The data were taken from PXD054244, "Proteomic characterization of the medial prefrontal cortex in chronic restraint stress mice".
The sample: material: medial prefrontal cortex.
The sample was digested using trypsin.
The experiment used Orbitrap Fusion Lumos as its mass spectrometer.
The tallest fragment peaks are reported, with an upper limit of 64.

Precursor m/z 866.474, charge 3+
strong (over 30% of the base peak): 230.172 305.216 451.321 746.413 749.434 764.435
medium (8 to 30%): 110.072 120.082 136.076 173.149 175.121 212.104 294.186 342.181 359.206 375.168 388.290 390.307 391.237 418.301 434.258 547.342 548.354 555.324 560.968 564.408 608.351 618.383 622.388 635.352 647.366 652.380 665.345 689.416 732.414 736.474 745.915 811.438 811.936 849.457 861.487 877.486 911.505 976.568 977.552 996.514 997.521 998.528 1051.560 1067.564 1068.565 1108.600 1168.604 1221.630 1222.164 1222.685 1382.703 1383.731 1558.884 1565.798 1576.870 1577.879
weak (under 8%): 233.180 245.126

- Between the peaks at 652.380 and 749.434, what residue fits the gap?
  It works out to 97.054, which fits proline (P) (residue mass 97.053).

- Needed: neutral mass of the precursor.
  2596.400 Da, found by subtracting 1.00728 from the m/z and multiplying the difference by 3.

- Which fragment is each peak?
  175.121 (y1+ +R), 359.206 (y3+ +PS), 555.324 (y5+ +PV), 652.380 (y6+ +P), 749.434 (y7+ +P), 877.486 (y8+ +Q), 976.568 (y9+ +V), 1382.703 (y12+ +FQM), 434.258 (b1+ +[+304.2071]-E), 608.351 (b5++), 745.915 (b7++ +FQ), 811.438 (b8++ +M), 245.126 (y2-NH3+), 342.181 (y3-NH3+), 635.352 (y6-NH3+), 732.414 (y7-NH3+), 391.237 (PPPV internal), 120.082 (F immonium), 305.216 (intact tag), 746.413 (b7++ 13C), 811.936 (b8++ 13C)

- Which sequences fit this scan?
  [+304.2071]-ESFK[+304.2071]DFQMVQPPPVPSR
ID confidence: very high

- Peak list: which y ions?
  y1, y3, y5, y6, y7, y8, y9 and y12.